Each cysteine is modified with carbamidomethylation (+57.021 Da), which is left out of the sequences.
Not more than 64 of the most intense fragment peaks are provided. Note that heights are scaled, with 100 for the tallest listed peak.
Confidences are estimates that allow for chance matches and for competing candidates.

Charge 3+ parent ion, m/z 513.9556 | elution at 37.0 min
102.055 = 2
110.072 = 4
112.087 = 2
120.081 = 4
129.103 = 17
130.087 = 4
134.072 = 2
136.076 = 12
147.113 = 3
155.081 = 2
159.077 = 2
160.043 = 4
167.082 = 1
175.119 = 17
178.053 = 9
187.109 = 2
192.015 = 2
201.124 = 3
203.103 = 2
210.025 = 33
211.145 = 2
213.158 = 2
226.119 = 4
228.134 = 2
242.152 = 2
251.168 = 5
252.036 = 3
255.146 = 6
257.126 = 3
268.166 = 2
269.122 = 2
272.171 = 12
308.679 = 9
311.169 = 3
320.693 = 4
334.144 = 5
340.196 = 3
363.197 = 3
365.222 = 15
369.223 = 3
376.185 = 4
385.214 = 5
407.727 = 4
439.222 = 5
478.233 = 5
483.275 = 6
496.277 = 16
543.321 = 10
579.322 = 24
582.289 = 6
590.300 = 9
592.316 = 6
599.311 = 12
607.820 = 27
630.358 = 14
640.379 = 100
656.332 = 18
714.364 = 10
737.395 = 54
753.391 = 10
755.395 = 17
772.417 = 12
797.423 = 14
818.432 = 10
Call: KLSDNKVDPSAIPR (highly likely, 90%)
Modifications: none | Formula: C66H114N20O22 | Theoretical neutral mass: 1538.8417 Da | Precursor error: +2.2 ppm | Cleavages seen: 5 of 13 | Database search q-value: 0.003 | Source protein: Hydroxyproline O-arabinosyltransferase-like domain-containing protein (CHLRE_12g531450v5, A8IVX4) | Species: Chlamydomonas reinhardtii | Order not shown by the fragments: K1-V7, S10-I12
Explained peaks: 112.087: R-NH3 immonium, 175.119: y1, 255.146: y2-NH3, 272.171: y2, 320.693: y6++, 483.275: y9-NH3++, 543.321: y5, 640.379: y6, 737.395: y7-H2O, 755.395: y7

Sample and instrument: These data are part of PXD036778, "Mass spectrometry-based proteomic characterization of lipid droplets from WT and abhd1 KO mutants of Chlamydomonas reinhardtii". In terms of species, the sample is from Chlamydomonas reinhardtii. Sample conditions: material: isolated lipid droplets; treatment: nitrogen starvation; genotype: wild type. The proteins were cleaved with trypsin. These spectra were measured on Q Exactive HF.